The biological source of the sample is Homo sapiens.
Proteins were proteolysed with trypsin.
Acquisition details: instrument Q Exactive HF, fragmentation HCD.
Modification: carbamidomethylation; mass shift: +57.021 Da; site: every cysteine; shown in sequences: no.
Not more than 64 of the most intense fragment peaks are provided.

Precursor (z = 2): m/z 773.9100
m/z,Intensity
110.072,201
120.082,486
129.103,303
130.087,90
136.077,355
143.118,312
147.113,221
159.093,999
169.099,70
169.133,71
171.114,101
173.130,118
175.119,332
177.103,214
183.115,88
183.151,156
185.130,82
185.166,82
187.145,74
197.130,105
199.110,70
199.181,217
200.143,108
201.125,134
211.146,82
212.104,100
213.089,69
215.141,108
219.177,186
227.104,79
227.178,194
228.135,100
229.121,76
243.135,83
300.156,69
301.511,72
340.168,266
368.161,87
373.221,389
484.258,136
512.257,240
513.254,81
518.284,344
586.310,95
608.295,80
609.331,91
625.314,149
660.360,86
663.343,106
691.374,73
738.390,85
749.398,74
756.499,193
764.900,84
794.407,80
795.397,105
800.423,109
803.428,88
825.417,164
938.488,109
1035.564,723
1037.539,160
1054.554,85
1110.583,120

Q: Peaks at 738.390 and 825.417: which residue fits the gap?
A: The gap equals 87.027 and corresponds to serine (S), which has a residue mass of 87.032.

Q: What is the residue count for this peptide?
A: 13 residues.

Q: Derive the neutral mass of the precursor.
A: A neutral mass of 1545.805 Da follows from (m/z − 1.00728) × 2.

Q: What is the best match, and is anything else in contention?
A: (-17.03)-QTLWPLSIHDPTR
Confidence: secure

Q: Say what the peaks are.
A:
110.072  imm. H
159.093  imm. W
175.119  y1
213.089  b2
373.221  y3
484.258  a4
512.257  b4
518.284  y9(2+)
625.314  y5
663.343  int. PLSIHD
738.390  y6
764.900  p-H2O(2+)
825.417  y7
938.488  y8
1035.564  y9

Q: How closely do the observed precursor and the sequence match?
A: Calculated m/z 773.9043 implies an error of +7.4 ppm.

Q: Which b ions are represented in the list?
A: b2 and b4.

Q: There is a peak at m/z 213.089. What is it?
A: That's b2 at m/z 213.089, in other words the first 2 residues (QT), charge 1+.

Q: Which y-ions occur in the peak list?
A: y1, y3, y5, y6, y7, y8 and y9.